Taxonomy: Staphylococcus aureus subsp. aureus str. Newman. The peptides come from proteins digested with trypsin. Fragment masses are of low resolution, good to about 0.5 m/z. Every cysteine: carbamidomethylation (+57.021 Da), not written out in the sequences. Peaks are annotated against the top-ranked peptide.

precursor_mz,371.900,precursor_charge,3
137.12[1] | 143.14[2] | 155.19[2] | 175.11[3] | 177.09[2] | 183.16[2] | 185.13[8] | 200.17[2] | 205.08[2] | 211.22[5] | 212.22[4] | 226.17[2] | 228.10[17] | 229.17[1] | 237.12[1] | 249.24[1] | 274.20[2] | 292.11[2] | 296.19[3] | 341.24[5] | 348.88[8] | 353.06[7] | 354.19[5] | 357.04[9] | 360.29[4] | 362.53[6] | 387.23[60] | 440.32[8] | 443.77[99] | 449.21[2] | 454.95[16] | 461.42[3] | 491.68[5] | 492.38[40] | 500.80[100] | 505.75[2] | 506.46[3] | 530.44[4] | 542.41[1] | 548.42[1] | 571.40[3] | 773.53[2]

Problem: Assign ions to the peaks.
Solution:
773.53 y6
387.23 y6++
443.77 y7++ +I
500.80 y8++ +N
228.10 b2 +IN
341.24 b3 +I

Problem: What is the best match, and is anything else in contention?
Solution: INIPQNLR(+10.01)K(+8.01)
Probability: 99%